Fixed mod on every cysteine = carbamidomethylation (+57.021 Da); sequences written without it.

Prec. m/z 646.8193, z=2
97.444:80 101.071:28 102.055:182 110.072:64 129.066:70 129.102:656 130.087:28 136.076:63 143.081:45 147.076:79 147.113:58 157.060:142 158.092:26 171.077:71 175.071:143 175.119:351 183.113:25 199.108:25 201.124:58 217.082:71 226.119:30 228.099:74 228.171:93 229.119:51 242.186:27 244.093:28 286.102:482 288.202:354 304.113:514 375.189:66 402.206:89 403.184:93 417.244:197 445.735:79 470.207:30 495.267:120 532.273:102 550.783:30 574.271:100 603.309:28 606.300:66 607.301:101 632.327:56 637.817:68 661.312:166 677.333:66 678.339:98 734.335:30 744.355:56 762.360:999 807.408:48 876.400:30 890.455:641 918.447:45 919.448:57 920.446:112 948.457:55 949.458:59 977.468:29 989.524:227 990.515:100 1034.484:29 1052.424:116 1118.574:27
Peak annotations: 762.360 = y6; 890.455 = y7; 304.113 = b3; 286.102 = b3-H2O; 288.202 = y2; 175.119 = y1; 989.524 = y8; 417.244 = y3; 102.055 = immonium E; 661.312 = y5; 175.071 = b2; 157.060 = b2-H2O; 495.267 = y8++; 532.273 = y4; 228.171 = int(VK); 403.184 = b4; 147.076 = a2; 445.735 = y7++; 217.082 = int(SE); 637.817 = p-H2O++; 375.189 = a4; 201.124 = int(EV-CO); 632.327 = b6; 744.355 = b7-NH3; 229.119 = int(EV); 876.400 = b8; 550.783 = y9-H2O++; 603.309 = y10++; 1118.574 = y9; 158.092 = y1-NH3
Match: SSEVKTEDELR
Chance of being right: 0.99
Mods: none; Chemical formula: C52H89N15O23; Error: -1.2 ppm; Explained intensity: 68%; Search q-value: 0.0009; Source protein: Methylglutaconyl-CoA hydratase, mitochondrial (Auh, Q9JLZ3); Location: 43-53; Species: Mus musculus; Observed mass: 1291.624 Da; Termini: one end was not made by the enzyme; Order taken from the database: none

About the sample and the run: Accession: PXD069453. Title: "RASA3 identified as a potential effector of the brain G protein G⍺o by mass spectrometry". The origin of the sample is Mus musculus. The sample: material: whole brain lysate immunoprecipitate; treatment: anti-Gαo IP, GDP; dose: 100 µM nucleotide; extract: gel plug in-gel tryptic digest. Digest: trypsin. Fragmentation was carried out by HCD, with Q Exactive Plus as the instrument.